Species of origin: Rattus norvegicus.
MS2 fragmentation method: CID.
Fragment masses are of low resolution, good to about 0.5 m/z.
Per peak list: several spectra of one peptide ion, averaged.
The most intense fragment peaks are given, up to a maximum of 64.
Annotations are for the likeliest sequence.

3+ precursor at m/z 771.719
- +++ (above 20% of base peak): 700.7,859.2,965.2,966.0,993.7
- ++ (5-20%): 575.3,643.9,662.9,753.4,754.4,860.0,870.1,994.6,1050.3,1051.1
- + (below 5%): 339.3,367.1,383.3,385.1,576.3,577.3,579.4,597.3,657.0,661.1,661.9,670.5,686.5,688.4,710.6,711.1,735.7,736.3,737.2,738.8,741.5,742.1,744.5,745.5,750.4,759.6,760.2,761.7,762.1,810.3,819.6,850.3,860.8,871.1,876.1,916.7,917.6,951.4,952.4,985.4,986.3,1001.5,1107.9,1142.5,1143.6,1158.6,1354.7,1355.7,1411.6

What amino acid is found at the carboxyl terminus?
K, lysine.

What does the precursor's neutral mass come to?
2312.135 Da, which is the difference m/z − 1.00728 multiplied by 3.

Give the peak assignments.
575.3 [y5]; 661.1 [y11^2]; 710.6 [y12^2 +V]; 859.2 [y15^2 +PSL]; 916.7 [y16^2 +D]; 965.2 [y17^2 +P]; 643.9 [y17^3]; 993.7 [y18^2 +G]; 662.9 [y18^3]; 1050.3 [y19^2 +L]; 700.7 [y19^3]; 1107.9 [y20^2 +D]; 385.1 [b4]; 597.3 [b6 +PD]; 870.1 [b16^2]; 576.3 [y5 M+1]

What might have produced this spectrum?
1) VDLGPDPSLVYRPDVDPEMAK, 99%

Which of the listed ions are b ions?
b4, b6 and b16.

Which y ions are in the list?
y5, y11, y12, y15, y16, y17, y18, y19 and y20.

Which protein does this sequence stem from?
Inositol oxygenase (Miox, Q9QXN4), residues 3 to 23.